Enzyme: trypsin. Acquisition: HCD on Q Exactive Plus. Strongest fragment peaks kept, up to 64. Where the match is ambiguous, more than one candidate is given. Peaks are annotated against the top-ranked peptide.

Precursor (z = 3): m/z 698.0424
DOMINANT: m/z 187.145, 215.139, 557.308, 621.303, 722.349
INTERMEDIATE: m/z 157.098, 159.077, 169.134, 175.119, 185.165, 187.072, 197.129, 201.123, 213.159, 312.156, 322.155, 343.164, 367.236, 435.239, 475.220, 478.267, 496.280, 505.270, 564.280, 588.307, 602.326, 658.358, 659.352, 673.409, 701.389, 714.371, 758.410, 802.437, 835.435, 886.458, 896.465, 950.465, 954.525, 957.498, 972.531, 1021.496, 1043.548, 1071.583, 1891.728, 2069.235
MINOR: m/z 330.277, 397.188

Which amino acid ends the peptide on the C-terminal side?
Arginine (R).

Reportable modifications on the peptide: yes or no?
Yes, this peptide has oxidation on M18.

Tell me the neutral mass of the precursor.
The neutral mass is 2091.105 Da, from (m/z − 1.00728) × 3.

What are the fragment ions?
175.119	y1
322.155	y2
435.239	y3
564.280	y4
621.303	y5
722.349	y6
835.435	y7
950.465	y8
1021.496	y9
215.139	b2
802.437	b7
972.531	b9
557.308	y5-CH4SO
886.458	y8-CH4SO
957.498	y9-CH4SO
197.129	b2-H2O
954.525	b9-H2O
187.145	a2
157.098	internal-GV
159.077	internal-TG
187.072	internal-AD
312.156	internal-PVD
343.164	internal-GVAD
475.220	internal-PVDY
505.270	internal-DYLL
588.307	internal-PVDYL
701.389	internal-PVDYLL

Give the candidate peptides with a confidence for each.
LTPVDYLLGVADLTGELM[Oxidation]R
Posterior probability: 0.99

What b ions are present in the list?
b2, b7 and b9.

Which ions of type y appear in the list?
y1, y2, y3, y4, y5, y6, y7, y8 and y9.

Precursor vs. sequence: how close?
m/z (calc) = 698.0380; error = +6.3 ppm.

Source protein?
Translin-associated protein X (Tsnax, Q9QZE7), residues 182 to 200.